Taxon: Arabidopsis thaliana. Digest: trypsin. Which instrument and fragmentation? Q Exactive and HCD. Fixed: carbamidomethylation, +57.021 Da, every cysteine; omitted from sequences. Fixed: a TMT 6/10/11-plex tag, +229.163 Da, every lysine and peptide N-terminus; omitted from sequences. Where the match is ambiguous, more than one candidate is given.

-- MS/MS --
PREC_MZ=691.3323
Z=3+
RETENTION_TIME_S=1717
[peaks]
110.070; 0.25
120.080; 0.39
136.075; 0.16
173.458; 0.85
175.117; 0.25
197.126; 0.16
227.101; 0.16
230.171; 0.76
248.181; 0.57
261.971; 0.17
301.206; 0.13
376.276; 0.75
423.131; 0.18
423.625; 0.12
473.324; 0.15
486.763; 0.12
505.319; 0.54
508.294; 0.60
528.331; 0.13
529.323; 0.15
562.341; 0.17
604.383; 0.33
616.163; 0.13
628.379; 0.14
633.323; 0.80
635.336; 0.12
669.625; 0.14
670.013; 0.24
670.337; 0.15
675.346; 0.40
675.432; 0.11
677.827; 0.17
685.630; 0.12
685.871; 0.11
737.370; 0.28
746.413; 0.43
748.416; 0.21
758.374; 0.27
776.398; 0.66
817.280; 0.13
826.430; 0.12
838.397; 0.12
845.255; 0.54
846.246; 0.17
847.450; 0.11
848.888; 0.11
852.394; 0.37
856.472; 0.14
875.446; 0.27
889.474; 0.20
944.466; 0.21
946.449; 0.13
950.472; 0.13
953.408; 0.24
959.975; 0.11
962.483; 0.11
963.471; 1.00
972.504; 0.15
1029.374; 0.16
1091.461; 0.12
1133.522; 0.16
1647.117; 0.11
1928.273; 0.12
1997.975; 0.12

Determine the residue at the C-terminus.
The residue is arginine (R).

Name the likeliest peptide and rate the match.
AMSNIESM[Oxidation]PEGFNMLR (confidence 0.99)

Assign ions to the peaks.
m/z 175.117: y1
m/z 737.370: y6
m/z 963.471: y8
m/z 301.206: b1
m/z 633.323: b4
m/z 746.413: b5
m/z 875.446: b6
m/z 962.483: b7
m/z 946.449: y8-NH3
m/z 944.466: b7-H2O
m/z 847.450: a6
m/z 120.080: imm(F)
m/z 230.171: intact tag

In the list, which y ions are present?
y1, y6 and y8.

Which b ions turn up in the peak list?
b1, b4, b5, b6 and b7.